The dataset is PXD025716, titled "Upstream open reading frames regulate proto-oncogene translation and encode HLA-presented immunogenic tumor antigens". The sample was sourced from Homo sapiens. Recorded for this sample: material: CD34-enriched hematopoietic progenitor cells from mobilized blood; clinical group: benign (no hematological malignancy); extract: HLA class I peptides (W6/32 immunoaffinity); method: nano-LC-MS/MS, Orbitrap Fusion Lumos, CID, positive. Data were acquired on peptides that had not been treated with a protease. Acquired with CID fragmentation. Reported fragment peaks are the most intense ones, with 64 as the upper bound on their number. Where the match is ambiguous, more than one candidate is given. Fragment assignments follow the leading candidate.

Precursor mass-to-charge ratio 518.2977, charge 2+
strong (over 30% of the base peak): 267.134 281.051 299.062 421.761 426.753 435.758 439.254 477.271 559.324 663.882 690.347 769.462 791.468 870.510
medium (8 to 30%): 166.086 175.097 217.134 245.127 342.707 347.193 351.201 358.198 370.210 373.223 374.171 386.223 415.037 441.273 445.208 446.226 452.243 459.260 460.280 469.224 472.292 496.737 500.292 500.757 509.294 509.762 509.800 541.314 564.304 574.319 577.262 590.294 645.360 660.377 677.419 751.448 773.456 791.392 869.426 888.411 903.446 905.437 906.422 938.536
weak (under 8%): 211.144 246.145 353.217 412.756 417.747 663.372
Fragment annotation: [(166.086, "y1"), (267.134, "y2"), (477.271, "y4"), (564.304, "y5"), (663.372, "y6"), (791.468, "y7"), (938.536, "y8"), (245.127, "b2"), (373.223, "b3"), (472.292, "b4"), (559.324, "b5"), (769.462, "b7"), (870.510, "b8"), (435.758, "b8++"), (459.260, "y4-H2O"), (645.360, "y6-H2O"), (773.456, "y7-H2O"), (541.314, "b5-H2O"), (751.448, "b7-H2O"), (426.753, "b8-H2O++"), (217.134, "a2"), (509.294, "p-H2O++"), (211.144, "internal PL"), (509.800, "p-H2O++ M+1")]
Top hit: PFKVSPLTF (0.99)
Modified residues: none
Formula: C52H78N10O12
Intensity explained: 52%
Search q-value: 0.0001
From protein: Caveolae-associated protein 2 (CAVIN2, O95810)
Protein positions: 289-297
Species: Homo sapiens
Observed mass: 1034.581 Da